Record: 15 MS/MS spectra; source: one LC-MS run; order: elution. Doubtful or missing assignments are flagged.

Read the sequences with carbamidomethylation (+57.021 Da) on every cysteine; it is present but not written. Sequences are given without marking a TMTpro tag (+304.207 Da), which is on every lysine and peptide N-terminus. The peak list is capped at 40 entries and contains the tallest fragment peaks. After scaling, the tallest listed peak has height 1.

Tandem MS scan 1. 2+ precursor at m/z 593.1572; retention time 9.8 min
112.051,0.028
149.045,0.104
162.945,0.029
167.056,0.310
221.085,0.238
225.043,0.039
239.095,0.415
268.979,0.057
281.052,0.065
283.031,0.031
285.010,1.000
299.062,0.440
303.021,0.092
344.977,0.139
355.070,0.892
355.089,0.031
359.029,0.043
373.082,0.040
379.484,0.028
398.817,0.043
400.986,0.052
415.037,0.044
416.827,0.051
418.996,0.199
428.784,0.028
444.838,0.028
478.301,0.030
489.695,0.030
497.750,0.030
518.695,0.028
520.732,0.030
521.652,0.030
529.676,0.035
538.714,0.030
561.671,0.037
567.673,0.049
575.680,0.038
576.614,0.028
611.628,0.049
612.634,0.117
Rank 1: no reliable match

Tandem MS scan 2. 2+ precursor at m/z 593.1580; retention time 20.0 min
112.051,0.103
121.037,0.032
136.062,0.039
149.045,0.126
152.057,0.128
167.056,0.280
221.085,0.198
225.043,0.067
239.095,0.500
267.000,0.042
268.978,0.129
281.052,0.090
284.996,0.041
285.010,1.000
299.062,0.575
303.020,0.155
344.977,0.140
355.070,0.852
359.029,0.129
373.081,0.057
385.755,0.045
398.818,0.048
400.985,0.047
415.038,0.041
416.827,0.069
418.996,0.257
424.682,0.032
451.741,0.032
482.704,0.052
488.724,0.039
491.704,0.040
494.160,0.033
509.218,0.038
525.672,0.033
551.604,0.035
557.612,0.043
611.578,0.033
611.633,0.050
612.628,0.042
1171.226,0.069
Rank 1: unidentified

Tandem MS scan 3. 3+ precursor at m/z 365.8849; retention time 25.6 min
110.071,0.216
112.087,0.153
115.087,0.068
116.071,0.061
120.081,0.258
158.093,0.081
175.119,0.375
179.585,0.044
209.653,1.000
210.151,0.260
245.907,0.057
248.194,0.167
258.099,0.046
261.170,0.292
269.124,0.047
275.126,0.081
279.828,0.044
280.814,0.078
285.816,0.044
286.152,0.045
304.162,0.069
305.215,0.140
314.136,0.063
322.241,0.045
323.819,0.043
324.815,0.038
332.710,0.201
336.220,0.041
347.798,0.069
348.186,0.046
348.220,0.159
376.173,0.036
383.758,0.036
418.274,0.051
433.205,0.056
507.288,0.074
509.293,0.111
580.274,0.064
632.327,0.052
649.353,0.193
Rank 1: not identified

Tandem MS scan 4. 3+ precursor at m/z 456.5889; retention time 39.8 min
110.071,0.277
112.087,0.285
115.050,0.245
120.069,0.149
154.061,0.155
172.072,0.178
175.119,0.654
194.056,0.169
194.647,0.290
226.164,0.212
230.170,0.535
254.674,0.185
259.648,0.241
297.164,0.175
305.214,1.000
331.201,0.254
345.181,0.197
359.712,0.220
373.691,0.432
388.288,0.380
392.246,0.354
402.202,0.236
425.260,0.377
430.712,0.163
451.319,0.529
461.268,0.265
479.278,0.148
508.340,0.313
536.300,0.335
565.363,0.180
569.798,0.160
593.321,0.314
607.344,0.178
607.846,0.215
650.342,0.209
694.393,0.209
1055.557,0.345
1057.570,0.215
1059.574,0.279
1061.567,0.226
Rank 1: WNIGDRFR
Confidence: 35%
Lower-ranked matches: SSAGARDSRR with an M+1 precursor, 25%; anything else, 40%
Fragment matches for the leading candidate:
m/z 112.09: imm. R-NH3
m/z 175.12: y1
m/z 297.16: y4²⁺
m/z 305.21: intact tag
m/z 461.27: y3-NH3
m/z 593.32: y4
m/z 650.34: y5

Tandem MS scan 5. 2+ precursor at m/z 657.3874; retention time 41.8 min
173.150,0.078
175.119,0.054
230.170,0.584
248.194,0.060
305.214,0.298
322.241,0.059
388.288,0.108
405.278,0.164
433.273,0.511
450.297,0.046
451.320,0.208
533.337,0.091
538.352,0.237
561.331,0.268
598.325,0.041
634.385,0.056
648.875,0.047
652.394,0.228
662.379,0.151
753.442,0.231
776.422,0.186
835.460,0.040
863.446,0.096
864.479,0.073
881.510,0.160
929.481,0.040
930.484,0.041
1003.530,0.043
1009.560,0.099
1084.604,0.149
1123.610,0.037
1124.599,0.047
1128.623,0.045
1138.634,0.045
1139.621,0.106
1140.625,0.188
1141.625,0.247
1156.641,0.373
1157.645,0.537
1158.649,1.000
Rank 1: unidentified

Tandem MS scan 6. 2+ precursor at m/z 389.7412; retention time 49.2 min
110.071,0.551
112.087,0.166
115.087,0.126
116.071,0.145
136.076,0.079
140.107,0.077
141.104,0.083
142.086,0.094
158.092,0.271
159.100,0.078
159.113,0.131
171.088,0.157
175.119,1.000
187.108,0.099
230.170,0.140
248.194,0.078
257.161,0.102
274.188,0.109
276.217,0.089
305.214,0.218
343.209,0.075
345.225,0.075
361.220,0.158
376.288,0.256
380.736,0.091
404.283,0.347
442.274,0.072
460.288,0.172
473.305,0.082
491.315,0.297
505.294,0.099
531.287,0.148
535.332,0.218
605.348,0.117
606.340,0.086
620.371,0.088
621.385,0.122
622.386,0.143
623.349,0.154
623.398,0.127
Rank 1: no peptide assigned

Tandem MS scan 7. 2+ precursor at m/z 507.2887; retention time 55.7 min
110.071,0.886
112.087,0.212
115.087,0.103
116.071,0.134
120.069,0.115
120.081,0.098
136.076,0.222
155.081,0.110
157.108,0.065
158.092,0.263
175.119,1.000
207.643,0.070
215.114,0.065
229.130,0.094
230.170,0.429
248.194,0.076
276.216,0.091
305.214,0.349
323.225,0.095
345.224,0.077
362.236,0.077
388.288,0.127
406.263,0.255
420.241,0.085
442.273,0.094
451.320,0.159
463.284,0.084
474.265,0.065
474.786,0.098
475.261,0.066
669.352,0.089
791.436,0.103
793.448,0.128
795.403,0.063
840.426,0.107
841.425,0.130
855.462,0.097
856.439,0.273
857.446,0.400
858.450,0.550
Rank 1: no peptide assigned

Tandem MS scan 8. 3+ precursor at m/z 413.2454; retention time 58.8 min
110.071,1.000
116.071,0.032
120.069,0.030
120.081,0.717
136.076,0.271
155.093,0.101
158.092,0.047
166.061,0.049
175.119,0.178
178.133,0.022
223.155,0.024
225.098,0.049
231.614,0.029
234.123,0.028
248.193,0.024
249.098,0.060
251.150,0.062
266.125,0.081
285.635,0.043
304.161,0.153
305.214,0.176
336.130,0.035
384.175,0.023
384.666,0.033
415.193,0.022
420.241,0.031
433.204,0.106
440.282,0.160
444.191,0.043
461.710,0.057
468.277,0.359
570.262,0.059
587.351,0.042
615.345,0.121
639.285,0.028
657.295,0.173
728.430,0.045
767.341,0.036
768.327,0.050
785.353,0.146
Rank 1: not identified
A peptide near this m/z would explain some peaks: YFLHQSHEER [z=4] - y1 175.12, y2 304.16, y3 433.20, y4 570.26, b2 615.35, y5 657.30, b3 728.43, y6 785.35

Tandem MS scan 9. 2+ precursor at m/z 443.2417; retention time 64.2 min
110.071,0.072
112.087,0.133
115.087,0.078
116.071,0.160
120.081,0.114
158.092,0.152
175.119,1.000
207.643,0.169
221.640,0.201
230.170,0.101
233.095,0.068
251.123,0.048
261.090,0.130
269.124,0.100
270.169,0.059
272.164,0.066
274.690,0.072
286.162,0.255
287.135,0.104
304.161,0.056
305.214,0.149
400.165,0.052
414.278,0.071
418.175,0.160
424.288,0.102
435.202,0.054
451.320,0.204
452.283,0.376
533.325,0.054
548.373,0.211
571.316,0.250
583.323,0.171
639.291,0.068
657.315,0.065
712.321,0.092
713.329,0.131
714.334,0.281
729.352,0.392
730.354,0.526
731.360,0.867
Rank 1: no peptide assigned

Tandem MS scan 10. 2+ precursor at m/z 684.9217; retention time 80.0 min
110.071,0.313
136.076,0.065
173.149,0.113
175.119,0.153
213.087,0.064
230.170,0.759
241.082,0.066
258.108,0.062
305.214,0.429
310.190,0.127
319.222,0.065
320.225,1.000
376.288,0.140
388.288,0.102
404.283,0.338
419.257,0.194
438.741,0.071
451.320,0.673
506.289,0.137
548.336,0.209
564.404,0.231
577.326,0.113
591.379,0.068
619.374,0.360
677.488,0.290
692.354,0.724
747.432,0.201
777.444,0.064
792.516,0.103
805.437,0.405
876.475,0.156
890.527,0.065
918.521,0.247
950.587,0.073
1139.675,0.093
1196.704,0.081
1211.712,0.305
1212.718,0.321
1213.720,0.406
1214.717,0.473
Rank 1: NSEGLLK
Confidence: 75%
Lower-ranked matches: anything else, 25%
Fragment matches:
m/z 305.21: intact tag
m/z 419.26: b1
m/z 451.32: y1
m/z 506.29: b2
m/z 564.40: y2
m/z 677.49: y3
m/z 692.35: b4
m/z 777.44: a5
m/z 805.44: b5
m/z 890.53: a6
m/z 918.52: b6
m/z 950.59: y6

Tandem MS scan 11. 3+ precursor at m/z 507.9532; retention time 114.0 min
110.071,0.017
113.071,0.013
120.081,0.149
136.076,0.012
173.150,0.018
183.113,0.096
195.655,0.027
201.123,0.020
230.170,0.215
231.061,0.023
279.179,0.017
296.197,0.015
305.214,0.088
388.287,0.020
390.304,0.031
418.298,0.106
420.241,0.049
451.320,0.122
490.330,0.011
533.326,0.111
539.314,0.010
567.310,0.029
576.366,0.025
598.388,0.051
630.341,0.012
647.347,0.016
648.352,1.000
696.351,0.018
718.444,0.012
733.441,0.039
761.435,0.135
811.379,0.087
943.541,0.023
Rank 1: DFEDLFK
Confidence: 90%
Modified residues: only the fixed ones
Intensity explained: 23%
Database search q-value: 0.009
Fragment matches:
m/z 120.08: imm. F
m/z 305.21: intact tag
m/z 420.24: b1
m/z 451.32: y1
m/z 539.31: a2
m/z 567.31: b2
m/z 598.39: y2
m/z 696.35: b3
m/z 811.38: b4

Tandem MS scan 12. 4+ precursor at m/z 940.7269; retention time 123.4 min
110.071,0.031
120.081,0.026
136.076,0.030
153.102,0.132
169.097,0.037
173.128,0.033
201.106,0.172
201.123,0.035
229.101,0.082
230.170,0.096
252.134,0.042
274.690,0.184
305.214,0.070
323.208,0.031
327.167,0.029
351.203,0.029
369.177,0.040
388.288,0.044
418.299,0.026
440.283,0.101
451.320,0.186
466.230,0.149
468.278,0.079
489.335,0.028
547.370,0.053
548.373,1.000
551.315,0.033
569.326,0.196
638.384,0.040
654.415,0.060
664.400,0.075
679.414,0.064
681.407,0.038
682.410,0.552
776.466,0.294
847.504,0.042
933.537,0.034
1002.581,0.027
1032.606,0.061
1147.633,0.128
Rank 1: unidentified

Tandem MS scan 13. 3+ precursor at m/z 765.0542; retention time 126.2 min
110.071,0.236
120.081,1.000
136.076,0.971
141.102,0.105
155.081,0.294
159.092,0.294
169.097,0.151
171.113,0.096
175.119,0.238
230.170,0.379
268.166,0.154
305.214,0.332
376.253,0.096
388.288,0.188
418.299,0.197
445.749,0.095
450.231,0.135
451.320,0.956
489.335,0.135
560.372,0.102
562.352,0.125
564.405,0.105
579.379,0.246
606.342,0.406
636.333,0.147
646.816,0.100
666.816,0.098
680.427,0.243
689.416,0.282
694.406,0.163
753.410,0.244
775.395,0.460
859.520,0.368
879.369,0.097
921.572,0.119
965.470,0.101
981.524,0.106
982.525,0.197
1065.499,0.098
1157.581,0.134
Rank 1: none found

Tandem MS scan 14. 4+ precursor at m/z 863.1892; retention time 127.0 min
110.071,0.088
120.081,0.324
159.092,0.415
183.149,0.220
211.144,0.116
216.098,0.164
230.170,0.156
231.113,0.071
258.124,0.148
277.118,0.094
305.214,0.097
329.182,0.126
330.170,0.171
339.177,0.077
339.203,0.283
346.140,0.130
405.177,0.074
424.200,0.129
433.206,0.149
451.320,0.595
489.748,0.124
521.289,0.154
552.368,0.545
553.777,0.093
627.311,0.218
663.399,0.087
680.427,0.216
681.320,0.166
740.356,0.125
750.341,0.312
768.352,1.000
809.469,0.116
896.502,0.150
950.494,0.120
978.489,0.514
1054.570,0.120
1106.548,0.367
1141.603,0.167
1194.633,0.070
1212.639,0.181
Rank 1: none found

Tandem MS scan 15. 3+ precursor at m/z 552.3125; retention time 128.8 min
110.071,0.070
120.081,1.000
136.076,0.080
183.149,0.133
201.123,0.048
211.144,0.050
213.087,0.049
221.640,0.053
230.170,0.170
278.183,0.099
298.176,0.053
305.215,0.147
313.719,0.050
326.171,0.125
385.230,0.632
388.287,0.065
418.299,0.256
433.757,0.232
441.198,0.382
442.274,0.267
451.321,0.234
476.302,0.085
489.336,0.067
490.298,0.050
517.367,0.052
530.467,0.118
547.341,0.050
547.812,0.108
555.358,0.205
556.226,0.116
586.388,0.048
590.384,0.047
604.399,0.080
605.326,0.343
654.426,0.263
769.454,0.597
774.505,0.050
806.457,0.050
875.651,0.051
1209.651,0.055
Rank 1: no confident match

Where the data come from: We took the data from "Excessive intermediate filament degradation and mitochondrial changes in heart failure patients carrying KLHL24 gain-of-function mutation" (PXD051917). Sample organism: Homo sapiens. Proteolysis was carried out with trypsin. Acquisition details: instrument Orbitrap Exploris 480, fragmentation HCD.